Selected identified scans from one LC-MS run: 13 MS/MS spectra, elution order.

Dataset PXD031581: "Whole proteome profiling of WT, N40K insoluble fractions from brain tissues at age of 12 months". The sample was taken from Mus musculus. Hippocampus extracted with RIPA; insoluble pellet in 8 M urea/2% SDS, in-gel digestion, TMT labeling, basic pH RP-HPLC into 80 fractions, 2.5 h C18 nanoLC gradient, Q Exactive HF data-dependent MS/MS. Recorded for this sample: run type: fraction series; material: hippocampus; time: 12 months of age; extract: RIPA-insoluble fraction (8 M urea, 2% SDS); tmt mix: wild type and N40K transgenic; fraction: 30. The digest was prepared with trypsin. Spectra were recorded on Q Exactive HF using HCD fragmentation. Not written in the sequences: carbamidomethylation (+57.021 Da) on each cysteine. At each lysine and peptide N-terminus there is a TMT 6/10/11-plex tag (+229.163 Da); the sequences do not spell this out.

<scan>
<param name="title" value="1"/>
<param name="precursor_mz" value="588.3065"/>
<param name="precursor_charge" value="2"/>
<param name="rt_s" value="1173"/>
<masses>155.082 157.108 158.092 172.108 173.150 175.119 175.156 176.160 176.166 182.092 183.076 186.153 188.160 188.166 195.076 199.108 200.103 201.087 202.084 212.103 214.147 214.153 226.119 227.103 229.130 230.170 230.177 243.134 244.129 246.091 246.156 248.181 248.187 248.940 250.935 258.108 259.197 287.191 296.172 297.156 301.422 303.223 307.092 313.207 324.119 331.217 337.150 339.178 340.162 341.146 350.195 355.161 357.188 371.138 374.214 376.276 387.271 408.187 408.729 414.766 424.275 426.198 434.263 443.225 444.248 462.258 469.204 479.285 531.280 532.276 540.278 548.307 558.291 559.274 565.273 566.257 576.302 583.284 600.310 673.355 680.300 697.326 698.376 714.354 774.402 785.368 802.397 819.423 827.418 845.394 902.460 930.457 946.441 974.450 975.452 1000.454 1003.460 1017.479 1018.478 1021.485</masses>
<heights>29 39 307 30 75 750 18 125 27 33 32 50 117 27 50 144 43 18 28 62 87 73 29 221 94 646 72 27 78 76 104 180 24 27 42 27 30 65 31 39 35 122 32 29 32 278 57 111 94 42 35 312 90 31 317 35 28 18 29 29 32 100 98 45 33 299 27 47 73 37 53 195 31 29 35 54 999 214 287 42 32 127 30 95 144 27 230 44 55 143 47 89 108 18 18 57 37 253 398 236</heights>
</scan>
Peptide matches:
1) TMNPEQAR	firm, 99%
Modifications: only the fixed ones
Monoisotopic mass: 1174.5967 Da
Explained intensity: 66%
Organism: Mus musculus
Observed mass: 1174.598 Da
Identified fragments: 576.302 b(3) | 175.119 y(1) | 230.170 whole tag | 374.214 y(3) | 355.161 int PEQ | 158.092 y(1)-NH3 | 462.258 b(2) | 600.310 y(5) | 331.217 b(1) | 802.397 b(5) | 227.103 int PE | 583.284 y(5)-NH3 | 548.307 a(3) | 199.108 int PE-CO | 774.402 a(5) | 845.394 y(7) | 697.326 y(6)-NH3 | 303.223 a(1) | 246.156 y(2) | 426.198 int PEQA | 434.263 a(2) | 714.354 y(6) | 229.130 y(2)-NH3 | 357.188 y(3)-NH3 | 930.457 b(6) | 246.091 int MN | 212.103 int NP | 337.150 int PEQ-H2O | 902.460 a(6) | 200.103 int QA | 673.355 b(4) | 341.146 int NPE | 157.108 y(1)-H2O | 444.248 b(2)-H2O | 558.291 b(3)-H2O | 172.108 int QA-CO | 559.274 b(3)-NH3 | 785.368 b(5)-NH3 | 258.108 int EQ | 469.204 int NPEQ

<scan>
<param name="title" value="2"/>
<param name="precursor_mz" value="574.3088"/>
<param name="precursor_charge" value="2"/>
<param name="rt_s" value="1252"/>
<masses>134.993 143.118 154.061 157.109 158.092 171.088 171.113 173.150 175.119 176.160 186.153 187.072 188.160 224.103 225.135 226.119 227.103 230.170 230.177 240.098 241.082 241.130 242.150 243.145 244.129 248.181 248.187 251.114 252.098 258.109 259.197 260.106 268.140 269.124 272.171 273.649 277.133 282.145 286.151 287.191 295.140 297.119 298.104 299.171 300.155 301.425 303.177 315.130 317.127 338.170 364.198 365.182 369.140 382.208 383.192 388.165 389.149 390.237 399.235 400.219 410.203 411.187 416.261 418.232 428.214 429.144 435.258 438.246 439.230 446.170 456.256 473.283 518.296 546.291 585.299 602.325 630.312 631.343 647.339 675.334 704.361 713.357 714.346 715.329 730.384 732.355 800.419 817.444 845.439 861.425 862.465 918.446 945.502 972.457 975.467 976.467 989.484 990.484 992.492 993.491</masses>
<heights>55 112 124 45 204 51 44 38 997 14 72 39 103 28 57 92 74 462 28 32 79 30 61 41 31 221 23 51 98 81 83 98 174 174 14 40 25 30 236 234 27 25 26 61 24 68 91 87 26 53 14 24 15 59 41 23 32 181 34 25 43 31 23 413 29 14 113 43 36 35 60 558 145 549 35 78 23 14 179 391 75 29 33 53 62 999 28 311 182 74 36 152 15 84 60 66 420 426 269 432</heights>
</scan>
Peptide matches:
1) GMQEGLQR	firm, 99%
Modifications: only the fixed ones
Monoisotopic mass: 1146.6018 Da
Explained intensity: 63%
Organism: Mus musculus
Observed mass: 1146.603 Da
Identified fragments: 732.355 b(5) | 175.119 y(1) | 473.283 y(4) | 546.291 b(3) | 230.170 whole tag | 418.232 b(2) | 675.334 b(4) | 817.444 a(6) | 286.151 y(2)-NH3 | 287.191 b(1) | 158.092 y(1)-NH3 | 845.439 b(6) | 390.237 a(2) | 647.339 a(4) | 518.296 a(3) | 143.118 int GL-CO | 260.106 int MQ | 303.177 y(2) | 315.130 int QEG | 259.197 a(1) | 258.109 int QE | 602.325 y(5) | 704.361 a(5) | 861.425 y(7) | 730.384 y(6) | 299.171 int GLQ | 242.150 int LQ | 456.256 y(4)-NH3 | 715.329 b(5)-NH3 | 157.109 y(1)-H2O | 171.113 int GL | 187.072 int EG | 446.170 int MQEG | 585.299 y(5)-NH3 | 399.235 y(3)-NH3 | 714.346 b(5)-H2O | 240.098 int QE-H2O | 389.149 int MQE | 282.145 int EGL-H2O | 713.357 y(6)-NH3 | 428.214 int QEGL | 400.219 b(2)-H2O | 297.119 int QEG-H2O | 300.155 int EGL | 416.261 y(3)

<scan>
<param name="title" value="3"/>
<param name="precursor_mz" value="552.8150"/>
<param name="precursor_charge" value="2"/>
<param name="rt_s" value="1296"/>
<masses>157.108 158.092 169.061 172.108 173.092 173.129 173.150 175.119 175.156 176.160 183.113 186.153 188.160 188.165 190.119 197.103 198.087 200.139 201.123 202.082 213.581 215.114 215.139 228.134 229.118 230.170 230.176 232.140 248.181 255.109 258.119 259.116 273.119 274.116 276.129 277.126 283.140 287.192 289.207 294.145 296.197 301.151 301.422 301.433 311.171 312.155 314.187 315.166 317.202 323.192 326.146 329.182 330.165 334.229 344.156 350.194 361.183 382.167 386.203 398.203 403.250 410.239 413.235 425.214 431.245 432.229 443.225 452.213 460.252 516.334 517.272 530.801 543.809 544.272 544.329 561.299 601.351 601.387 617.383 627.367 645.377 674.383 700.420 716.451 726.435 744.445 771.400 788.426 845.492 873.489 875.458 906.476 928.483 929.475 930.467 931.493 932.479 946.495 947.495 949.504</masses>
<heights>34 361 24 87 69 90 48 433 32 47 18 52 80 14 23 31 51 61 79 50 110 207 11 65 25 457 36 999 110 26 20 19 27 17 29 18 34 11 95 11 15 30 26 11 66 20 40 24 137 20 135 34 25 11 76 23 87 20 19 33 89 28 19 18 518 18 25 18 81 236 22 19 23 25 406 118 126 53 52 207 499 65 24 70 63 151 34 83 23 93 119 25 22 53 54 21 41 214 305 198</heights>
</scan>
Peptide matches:
1) SNITVEGR	firm, 99%
Modifications: only the fixed ones
Monoisotopic mass: 1103.6138 Da
Explained intensity: 68%
Observed mass: 1103.615 Da
Identified fragments: 232.140 y(2) | 431.245 b(2) | 645.377 b(4) | 230.170 whole tag | 175.119 y(1) | 544.329 b(3) | 158.092 y(1)-NH3 | 516.334 a(3) | 215.114 y(2)-NH3 | 627.367 b(4)-H2O | 744.445 b(5) | 317.202 b(1) | 561.299 y(5) | 289.207 a(1) | 873.489 b(6) | 173.129 int TV-CO | 403.250 a(2) | 361.183 y(3) | 788.426 y(7) | 460.252 y(4) | 201.123 int TV | 344.156 y(3)-NH3 | 716.451 a(5) | 228.134 int NI | 674.383 y(6) | 726.435 b(5)-H2O | 200.139 int NI-CO | 617.383 a(4) | 329.182 y(6)-NH3²⁺ | 771.400 y(7)-NH3 | 157.108 y(1)-H2O | 229.118 int VE | 443.225 y(4)-NH3 | 330.165 int TVE | 544.272 y(5)-NH3 | 543.809 p-H2O²⁺ | 845.492 a(6) | 312.155 int TVE-H2O | 386.203 y(7)-NH3²⁺ | 413.235 b(2)-H2O | 183.113 int TV-H2O | 215.139 int IT

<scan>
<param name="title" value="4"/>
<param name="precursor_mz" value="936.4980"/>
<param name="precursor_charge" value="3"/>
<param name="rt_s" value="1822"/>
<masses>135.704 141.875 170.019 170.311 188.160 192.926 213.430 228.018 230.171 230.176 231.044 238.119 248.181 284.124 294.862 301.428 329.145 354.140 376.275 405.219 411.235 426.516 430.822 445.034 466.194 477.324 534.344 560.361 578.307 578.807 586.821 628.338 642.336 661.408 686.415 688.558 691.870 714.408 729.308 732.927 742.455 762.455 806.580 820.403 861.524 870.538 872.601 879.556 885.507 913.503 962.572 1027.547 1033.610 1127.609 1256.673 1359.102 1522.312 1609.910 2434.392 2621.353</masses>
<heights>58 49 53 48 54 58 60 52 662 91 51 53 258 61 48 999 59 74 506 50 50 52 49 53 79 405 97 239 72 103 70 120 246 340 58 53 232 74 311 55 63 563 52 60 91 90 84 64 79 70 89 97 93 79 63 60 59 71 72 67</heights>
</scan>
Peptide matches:
1) ARQEAQNQQVQAEATVTTM[Oxidation]TK	good, 90%
Modifications: oxidation on M19
Monoisotopic mass: 2806.4649 Da
Explained intensity: 50%
Organism: Mus musculus
Observed mass: 2806.472 Da
Identified fragments: 230.171 whole tag | 762.455 y(5)-CH4SO | 376.275 y(1) | 477.324 y(2) | 661.408 y(4)-CH4SO | 642.336 b(9)²⁺ | 560.361 y(3)-CH4SO | 691.870 b(10)²⁺ | 1027.547 b(7) | 1033.610 y(8)-CH4SO | 861.524 y(6)-CH4SO | 962.572 y(7)-CH4SO | 885.507 a(6) | 714.408 b(4) | 578.307 b(8)²⁺ | 913.503 b(6) | 329.145 int QEA | 686.415 a(4) | 405.219 y(5)-NH3²⁺

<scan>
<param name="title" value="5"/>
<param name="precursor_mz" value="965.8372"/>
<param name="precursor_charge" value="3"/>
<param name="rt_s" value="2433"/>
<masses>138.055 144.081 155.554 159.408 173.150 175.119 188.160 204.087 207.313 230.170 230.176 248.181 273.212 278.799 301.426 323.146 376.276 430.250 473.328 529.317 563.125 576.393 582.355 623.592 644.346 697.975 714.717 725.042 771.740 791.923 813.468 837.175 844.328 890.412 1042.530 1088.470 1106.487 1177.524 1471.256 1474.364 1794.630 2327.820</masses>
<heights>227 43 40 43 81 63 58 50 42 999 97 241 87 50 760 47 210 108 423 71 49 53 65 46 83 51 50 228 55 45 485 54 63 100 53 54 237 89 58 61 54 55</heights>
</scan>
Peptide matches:
1) AEVDMDTDAPQVSHKPGGEPK	good, 90%
Modifications: only the fixed ones
Monoisotopic mass: 2894.5053 Da
Explained intensity: 52%
Organism: Mus musculus
Observed mass: 2894.490 Da
Identified fragments: 230.170 whole tag | 813.468 y(6) | 473.328 y(2) | 1106.487 b(8) | 376.276 y(1) | 430.250 b(2) | 890.412 b(6) | 1177.524 b(9) | 273.212 a(1) | 644.346 b(4) | 529.317 b(3) | 582.355 int SHK | 1088.470 b(8)-H2O

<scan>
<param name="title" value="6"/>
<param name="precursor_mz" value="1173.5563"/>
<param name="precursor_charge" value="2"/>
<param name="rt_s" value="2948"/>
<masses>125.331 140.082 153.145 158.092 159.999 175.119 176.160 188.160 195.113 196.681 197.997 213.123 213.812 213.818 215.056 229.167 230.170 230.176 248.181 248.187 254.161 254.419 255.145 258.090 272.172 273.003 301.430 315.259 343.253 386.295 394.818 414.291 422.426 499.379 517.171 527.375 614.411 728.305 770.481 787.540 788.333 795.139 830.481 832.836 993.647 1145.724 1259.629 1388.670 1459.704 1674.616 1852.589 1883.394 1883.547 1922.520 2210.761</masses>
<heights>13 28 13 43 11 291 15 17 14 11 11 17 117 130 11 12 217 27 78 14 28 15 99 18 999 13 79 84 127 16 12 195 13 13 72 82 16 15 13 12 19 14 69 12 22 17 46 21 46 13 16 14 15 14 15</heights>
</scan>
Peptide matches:
1) LAISTDGEQDEAVPCSGDPR	firm, 99%
Modifications: only the fixed ones
Monoisotopic mass: 2345.1008 Da
Explained intensity: 74%
Organism: Mus musculus
Observed mass: 2345.098 Da
Identified fragments: 272.172 y(2) | 175.119 y(1) | 230.170 whole tag | 414.291 b(2) | 343.253 b(1) | 255.145 y(2)-NH3 | 315.259 a(1) | 527.375 b(3) | 517.171 int PCSGD | 830.481 b(6) | 1459.704 b(12) | 1259.629 b(10) | 158.092 y(1)-NH3 | 254.161 y(2)-H2O | 1388.670 b(11) | 788.333 y(7) | 258.090 int PC | 614.411 b(4) | 386.295 a(2) | 499.379 a(3)

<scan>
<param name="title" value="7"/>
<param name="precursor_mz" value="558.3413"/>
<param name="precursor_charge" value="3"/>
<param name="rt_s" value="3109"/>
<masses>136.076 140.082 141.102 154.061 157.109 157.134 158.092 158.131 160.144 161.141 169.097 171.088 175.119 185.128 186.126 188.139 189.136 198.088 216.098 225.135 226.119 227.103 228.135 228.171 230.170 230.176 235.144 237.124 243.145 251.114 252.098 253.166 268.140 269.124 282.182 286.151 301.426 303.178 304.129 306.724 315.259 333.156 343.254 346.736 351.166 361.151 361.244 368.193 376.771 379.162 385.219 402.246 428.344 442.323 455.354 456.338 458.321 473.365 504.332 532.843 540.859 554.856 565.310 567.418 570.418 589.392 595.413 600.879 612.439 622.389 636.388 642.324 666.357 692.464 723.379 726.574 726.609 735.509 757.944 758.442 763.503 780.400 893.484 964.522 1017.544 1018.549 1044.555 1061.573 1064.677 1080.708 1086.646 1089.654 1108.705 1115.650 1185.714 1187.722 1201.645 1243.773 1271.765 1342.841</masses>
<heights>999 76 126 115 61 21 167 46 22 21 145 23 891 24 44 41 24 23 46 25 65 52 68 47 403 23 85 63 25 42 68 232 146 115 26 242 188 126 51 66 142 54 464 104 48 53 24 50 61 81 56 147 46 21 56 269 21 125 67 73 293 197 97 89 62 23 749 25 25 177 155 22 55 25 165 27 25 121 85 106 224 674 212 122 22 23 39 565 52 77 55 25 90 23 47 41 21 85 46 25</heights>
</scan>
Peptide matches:
1) LLRPALGGTYVQR	firm, 99%
Modifications: only the fixed ones
Monoisotopic mass: 1671.9987 Da
Explained intensity: 70%
Organism: Mus musculus
Observed mass: 1672.002 Da
Identified fragments: 136.076 Y immonium | 175.119 y(1) | 595.413 b(3)-NH3 | 780.400 y(7) | 1061.573 y(10) | 343.254 b(1) | 230.170 whole tag | 456.338 b(2) | 286.151 y(2)-NH3 | 763.503 b(5)-NH3 | 893.484 y(8) | 554.856 b(9)²⁺ | 158.092 y(1)-NH3 | 723.379 y(6) | 636.388 b(10)²⁺ | 402.246 y(3) | 169.097 int PA | 315.259 a(1) | 303.178 y(2) | 141.102 int PA-CO | 964.522 y(9) | 346.736 b(4)-NH3²⁺ | 565.310 y(4) | 1108.705 b(9) | 1243.773 a(10) | 379.162 int GGTY | 1080.708 a(9) | 228.135 int VQ | 504.332 b(8)²⁺ | 306.724 b(3)²⁺ | 157.109 y(1)-H2O | 385.219 y(3)-NH3 | 666.357 y(5) | 1271.765 b(10) | 216.098 int GGT | 428.344 a(2) | 1044.555 y(10)-NH3 | 282.182 int PAL | 692.464 b(4)-NH3 | 612.439 b(3) | 185.128 int AL | 198.088 int GGT-H2O | 157.134 int AL-CO

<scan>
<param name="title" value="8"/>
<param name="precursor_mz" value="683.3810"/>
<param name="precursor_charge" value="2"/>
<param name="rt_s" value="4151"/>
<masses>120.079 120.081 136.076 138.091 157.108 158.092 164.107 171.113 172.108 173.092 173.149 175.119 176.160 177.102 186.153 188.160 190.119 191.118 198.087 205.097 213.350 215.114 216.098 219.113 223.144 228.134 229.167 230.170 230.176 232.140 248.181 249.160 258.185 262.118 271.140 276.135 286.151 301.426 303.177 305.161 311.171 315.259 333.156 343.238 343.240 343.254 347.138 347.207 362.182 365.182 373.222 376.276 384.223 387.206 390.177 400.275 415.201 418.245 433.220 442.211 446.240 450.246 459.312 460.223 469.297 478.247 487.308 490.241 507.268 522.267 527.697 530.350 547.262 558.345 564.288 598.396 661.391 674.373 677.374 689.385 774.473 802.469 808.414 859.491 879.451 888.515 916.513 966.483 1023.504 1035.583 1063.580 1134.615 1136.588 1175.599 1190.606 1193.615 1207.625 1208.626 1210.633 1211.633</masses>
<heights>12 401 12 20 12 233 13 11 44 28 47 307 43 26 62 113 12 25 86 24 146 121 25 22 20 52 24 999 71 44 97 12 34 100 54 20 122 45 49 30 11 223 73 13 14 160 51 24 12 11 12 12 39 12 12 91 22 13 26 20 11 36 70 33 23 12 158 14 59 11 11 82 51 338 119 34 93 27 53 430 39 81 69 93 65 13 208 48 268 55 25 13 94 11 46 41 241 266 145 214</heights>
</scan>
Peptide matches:
1) LGSAMIGGFAGR	firm, 99%
Modifications: only the fixed ones
Monoisotopic mass: 1364.7437 Da
Explained intensity: 71%
Organism: Mus musculus
Observed mass: 1364.747 Da
Identified fragments: 230.170 whole tag | 689.385 b(5) | 120.081 F immonium | 558.345 b(4) | 175.119 y(1) | 1023.504 y(11) | 158.092 y(1)-NH3 | 315.259 a(1) | 916.513 b(8) | 343.254 b(1) | 487.308 b(3) | 286.151 y(3)-NH3 | 215.114 y(2)-NH3 | 564.288 y(6) | 262.118 int GGF | 661.391 a(5) | 859.491 b(7) | 400.275 b(2) | 198.087 int GSA-H2O | 530.350 a(4) | 802.469 b(6) | 333.156 int GGFA | 459.312 a(3) | 808.414 y(8) | 879.451 y(9) | 507.268 y(5) | 1035.583 a(9) | 677.374 y(7) | 228.134 int IGG | 547.262 y(6)-NH3 | 347.138 int GSAM | 303.177 y(3) | 966.483 y(10) | 232.140 y(2) | 774.473 a(6) | 450.246 y(4) | 674.373 p-H2O²⁺ | 433.220 y(4)-NH3 | 177.102 int GF-CO | 216.098 int GSA | 191.118 int FA-CO | 1063.580 b(9) | 205.097 int GF | 469.297 b(3)-H2O | 219.113 int FA | 276.135 int GFA | 490.241 y(5)-NH3 | 888.515 a(8) | 1134.615 b(10) | 157.108 y(1)-H2O | 171.113 int IG

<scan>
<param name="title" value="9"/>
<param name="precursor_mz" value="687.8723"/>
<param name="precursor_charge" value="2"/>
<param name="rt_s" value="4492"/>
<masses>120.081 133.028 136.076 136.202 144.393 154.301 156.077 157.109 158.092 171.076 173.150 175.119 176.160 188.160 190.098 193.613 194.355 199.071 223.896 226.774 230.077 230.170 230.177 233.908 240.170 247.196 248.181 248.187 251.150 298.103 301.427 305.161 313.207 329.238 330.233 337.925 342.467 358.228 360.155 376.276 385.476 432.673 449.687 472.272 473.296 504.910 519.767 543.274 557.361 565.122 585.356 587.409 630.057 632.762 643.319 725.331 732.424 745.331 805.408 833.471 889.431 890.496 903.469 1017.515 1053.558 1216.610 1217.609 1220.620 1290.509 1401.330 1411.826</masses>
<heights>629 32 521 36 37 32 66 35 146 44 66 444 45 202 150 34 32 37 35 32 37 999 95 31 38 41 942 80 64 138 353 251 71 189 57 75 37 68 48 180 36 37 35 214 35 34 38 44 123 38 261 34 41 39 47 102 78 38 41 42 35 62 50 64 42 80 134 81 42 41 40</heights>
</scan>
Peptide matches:
1) QNLFTGYFR	firm, 99%
Modifications: only the fixed ones
Monoisotopic mass: 1373.7295 Da
Explained intensity: 49%
Organism: Mus musculus
Observed mass: 1373.730 Da
Identified fragments: 230.170 whole tag | 120.081 F immonium | 136.076 Y immonium | 175.119 y(1) | 585.356 b(3) | 305.161 y(2)-NH3 | 472.272 b(2) | 158.092 y(1)-NH3 | 557.361 a(3) | 732.424 b(4) | 358.228 b(1) | 1017.515 y(8) | 890.496 b(6) | 330.233 a(1) | 903.469 y(7) | 643.319 y(5) | 1053.558 b(7) | 833.471 b(5) | 157.109 y(1)-H2O

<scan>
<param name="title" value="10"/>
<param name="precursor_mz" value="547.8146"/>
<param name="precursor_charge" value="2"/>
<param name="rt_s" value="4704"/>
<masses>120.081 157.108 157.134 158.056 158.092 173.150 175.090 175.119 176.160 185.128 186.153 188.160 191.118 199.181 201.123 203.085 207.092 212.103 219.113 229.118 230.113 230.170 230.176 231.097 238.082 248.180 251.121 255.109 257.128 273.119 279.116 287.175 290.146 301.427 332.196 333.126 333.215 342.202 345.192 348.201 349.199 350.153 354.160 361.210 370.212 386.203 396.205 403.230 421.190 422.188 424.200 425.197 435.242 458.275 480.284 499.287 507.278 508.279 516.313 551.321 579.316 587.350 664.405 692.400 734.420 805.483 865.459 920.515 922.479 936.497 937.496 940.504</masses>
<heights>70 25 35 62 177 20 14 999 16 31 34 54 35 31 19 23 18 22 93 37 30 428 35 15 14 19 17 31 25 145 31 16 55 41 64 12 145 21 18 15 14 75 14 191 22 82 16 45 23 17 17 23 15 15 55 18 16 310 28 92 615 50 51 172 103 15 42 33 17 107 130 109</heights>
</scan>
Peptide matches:
1) MFAILDR	firm, 99%
Modifications: only the fixed ones
Monoisotopic mass: 1093.6157 Da
Explained intensity: 77%
Organism: Mus musculus
Observed mass: 1093.615 Da
Identified fragments: 175.119 y(1) | 579.316 b(3) | 230.170 whole tag | 508.279 b(2) | 361.210 b(1) | 158.092 y(1)-NH3 | 692.400 b(4) | 273.119 y(2)-NH3 | 333.215 a(1) | 734.420 y(6) | 219.113 int FA | 551.321 a(3) | 386.203 y(3)-NH3 | 120.081 F immonium | 332.196 int FAI | 290.146 y(2) | 480.284 a(2) | 664.405 a(4) | 587.350 y(5) | 403.230 y(3) | 229.118 int LD | 191.118 int FA-CO | 157.134 int AI-CO | 920.515 b(6) | 185.128 int AI | 516.313 y(4) | 157.108 y(1)-H2O | 342.202 int ILD | 201.123 int LD-CO | 499.287 y(4)-NH3 | 805.483 b(5)

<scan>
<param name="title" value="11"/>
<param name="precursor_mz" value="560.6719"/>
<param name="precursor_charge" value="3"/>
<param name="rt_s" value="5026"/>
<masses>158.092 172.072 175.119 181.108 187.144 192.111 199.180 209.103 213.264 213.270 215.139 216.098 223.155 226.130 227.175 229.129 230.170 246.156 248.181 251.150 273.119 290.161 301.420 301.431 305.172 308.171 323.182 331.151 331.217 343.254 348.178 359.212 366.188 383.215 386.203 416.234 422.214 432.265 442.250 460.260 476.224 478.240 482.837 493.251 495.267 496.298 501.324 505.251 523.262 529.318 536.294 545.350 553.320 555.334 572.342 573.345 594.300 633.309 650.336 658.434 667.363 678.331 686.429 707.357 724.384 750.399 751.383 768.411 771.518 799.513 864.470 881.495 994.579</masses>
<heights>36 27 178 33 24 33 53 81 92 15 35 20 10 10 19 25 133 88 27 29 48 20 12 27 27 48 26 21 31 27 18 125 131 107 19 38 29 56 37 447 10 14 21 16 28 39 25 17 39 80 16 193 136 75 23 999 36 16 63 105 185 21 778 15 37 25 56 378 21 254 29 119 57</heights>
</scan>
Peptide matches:
1) ETLILITNGLHAR	firm, 99%
Modifications: only the fixed ones
Monoisotopic mass: 1678.9933 Da
Explained intensity: 88%
Organism: Mus musculus
Observed mass: 1678.994 Da
Identified fragments: 573.345 b(3) | 686.429 b(4) | 460.260 b(2) | 768.411 y(7) | 799.513 b(5) | 545.350 a(3) | 667.363 y(6) | 175.119 y(1) | 553.320 y(5) | 230.170 whole tag | 366.188 y(3)-NH3 | 359.212 b(1) | 881.495 y(8) | 383.215 y(3) | 658.434 a(4) | 246.156 y(2) | 209.103 int HA | 555.334 b(3)-H2O | 650.336 y(6)-NH3 | 994.579 y(9) | 751.383 y(7)-NH3 | 432.265 a(2) | 199.180 int LI-CO | 308.171 int GLH | 273.119 int TNG | 496.298 y(4) | 442.250 b(2)-H2O | 158.092 y(1)-NH3 | 215.139 int TL | 192.111 y(3)²⁺ | 181.108 int HA-CO | 331.217 a(1) | 864.470 y(8)-NH3 | 251.150 int LH | 422.214 int NGLH | 172.072 int NG | 750.399 y(7)-H2O | 229.129 y(2)-NH3 | 187.144 int TL-CO | 771.518 a(5) | 216.098 int TN | 386.203 int ITNG | 227.175 int LI | 536.294 y(5)-NH3 | 223.155 int LH-CO

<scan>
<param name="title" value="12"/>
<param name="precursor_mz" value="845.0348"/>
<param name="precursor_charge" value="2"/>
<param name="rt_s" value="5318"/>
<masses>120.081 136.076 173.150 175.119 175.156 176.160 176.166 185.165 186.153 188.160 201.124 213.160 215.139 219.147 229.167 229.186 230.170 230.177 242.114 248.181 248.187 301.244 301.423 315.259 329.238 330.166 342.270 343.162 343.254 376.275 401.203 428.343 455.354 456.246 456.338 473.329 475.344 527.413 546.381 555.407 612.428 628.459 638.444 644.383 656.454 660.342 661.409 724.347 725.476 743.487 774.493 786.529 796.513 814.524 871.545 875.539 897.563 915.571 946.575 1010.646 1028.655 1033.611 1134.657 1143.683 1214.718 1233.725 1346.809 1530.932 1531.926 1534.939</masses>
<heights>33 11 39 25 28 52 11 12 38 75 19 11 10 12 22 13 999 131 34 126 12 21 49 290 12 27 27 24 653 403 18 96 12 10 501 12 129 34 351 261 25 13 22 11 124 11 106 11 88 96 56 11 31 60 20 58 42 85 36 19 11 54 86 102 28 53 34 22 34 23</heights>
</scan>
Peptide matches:
1) LIVTSATLDAVK	firm, 99%
Modifications: only the fixed ones
Monoisotopic mass: 1688.0490 Da
Explained intensity: 84%
Organism: Mus musculus
Observed mass: 1688.055 Da
Identified fragments: 230.170 whole tag | 343.254 b(1) | 456.338 b(2) | 376.275 y(1) | 546.381 y(3) | 315.259 a(1) | 555.407 b(3) | 475.344 y(2) | 656.454 b(4) | 661.409 y(4) | 1143.683 b(9) | 428.343 a(2) | 743.487 b(5) | 725.476 b(5)-H2O | 1134.657 y(9) | 915.571 b(7) | 814.524 b(6) | 875.539 y(6) | 774.493 y(5) | 1033.611 y(8) | 1233.725 y(10) | 897.563 b(7)-H2O | 946.575 y(7) | 527.413 a(3) | 1346.809 y(11) | 796.513 b(6)-H2O | 1214.718 b(10) | 330.166 int TLD | 638.444 b(4)-H2O | 201.124 int VT | 1010.646 b(8)-H2O | 401.203 int ATLD | 628.459 a(4) | 185.165 int IV-CO | 213.160 int IV | 644.383 y(4)-NH3 | 786.529 a(6) | 1028.655 b(8) | 215.139 int TL

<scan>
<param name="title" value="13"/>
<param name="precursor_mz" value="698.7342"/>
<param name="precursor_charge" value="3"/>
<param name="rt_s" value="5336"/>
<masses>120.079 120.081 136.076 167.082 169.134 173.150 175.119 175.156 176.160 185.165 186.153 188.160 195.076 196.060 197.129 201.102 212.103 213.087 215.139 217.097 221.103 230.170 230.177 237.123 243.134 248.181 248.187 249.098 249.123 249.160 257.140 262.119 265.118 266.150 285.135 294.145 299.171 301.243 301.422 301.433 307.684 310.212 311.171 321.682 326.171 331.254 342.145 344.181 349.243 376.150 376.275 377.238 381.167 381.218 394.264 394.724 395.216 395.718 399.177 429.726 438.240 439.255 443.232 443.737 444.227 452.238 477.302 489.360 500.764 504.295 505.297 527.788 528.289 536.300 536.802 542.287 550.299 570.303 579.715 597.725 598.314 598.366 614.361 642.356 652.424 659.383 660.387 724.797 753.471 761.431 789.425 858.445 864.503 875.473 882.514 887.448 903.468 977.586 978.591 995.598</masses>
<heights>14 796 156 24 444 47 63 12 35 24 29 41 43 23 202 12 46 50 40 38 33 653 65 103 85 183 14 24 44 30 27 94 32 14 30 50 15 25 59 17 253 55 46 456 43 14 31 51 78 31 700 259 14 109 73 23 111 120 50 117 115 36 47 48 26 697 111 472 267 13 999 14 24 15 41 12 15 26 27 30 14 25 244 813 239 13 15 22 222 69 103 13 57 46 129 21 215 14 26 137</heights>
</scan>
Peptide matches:
1) FQHFNPVLETYIK	firm, 99%
Modifications: only the fixed ones
Monoisotopic mass: 2093.1715 Da
Explained intensity: 81%
Organism: Mus musculus
Observed mass: 2093.181 Da
Identified fragments: 505.297 b(2) | 642.356 b(3) | 120.081 F immonium | 376.275 y(1) | 452.238 b(5)²⁺ | 230.170 whole tag | 489.360 y(2) | 321.682 b(3)²⁺ | 169.134 int PV-CO | 500.764 b(6)²⁺ | 377.238 b(1) | 614.361 a(3) | 652.424 y(3) | 753.471 y(4) | 903.468 b(5) | 197.129 int PV | 136.076 Y immonium | 995.598 y(6) | 882.514 y(5) | 395.216 b(4)²⁺ | 477.302 a(2) | 237.123 int TY-CO | 789.425 b(4) | 262.119 int FN | 243.134 int LE | 349.243 a(1) | 761.431 a(4) | 864.503 y(5)-H2O | 310.212 int PVL | 344.181 int LET | 399.177 int HFN | 443.737 b(5)-H2O²⁺ M+1 | 443.232 b(5)-H2O²⁺ | 875.473 a(5) | 311.171 int NPV | 212.103 int NP | 326.171 int LET-H2O | 215.139 int LE-CO | 439.255 int PVLE | 265.118 int TY | 285.135 int HF | 257.140 int HF-CO | 550.299 b(7)²⁺ | 977.586 y(6)-H2O